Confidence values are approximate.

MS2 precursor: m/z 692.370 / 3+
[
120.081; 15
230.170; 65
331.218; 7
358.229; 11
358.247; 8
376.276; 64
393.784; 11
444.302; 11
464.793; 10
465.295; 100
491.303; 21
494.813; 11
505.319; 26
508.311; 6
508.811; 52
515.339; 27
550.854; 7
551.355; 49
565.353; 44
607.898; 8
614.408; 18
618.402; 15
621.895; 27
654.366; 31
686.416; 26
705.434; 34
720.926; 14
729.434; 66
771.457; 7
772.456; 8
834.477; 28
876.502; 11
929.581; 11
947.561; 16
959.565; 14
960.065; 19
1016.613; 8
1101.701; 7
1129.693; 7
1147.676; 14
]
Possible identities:
#1 [+229.1629]-TIAVDFTSEDIYDK[+229.1629] (99%)
Calculated monoisotopic mass: 2074.0876 Da; Precursor neutral mass: 2074.088 Da
Fragment ions:
[
120.081; 15 immonium F
230.170; 65 intact tag
331.218; 7 b1
358.229; 11 ?
358.247; 8 ?
376.276; 64 y1
393.784; 11 ?
444.302; 11 b2
464.793; 10 ?
465.295; 100 ?
491.303; 21 y2
494.813; 11 ?
505.319; 26 ?
508.311; 6 ?
508.811; 52 ?
515.339; 27 b3
550.854; 7 ?
551.355; 49 ?
565.353; 44 ?
607.898; 8 ?
614.408; 18 b4
618.402; 15 ?
621.895; 27 ?
654.366; 31 y3
686.416; 26 ?
705.434; 34 ?
720.926; 14 ?
729.434; 66 b5
771.457; 7 ?
772.456; 8 ?
834.477; 28 ?
876.502; 11 b6
929.581; 11 ?
947.561; 16 ?
959.565; 14 ?
960.065; 19 ?
1016.613; 8 ?
1101.701; 7 ?
1129.693; 7 ?
1147.676; 14 ?
]
Probably co-isolated: [+229.1629]-QK[+229.1629]VDSLLESLEK[+229.1629] (3+), giving y2 at 505.319, y3 at 618.402, y4 at 705.434, y5 at 834.477, b4 at 929.581, y6 at 947.561, b5 at 1016.613, b6 at 1129.693, y8 at 1147.676

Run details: The sample was obtained from Sus scrofa domesticus. Recorded for this sample: material: lung tissue; tmt mix: control and hydrogen sulfide inhalation lung samples; fraction: fraction 4. Protease used: trypsin. Instrument used: Orbitrap Fusion Lumos. Fragmentation used: HCD.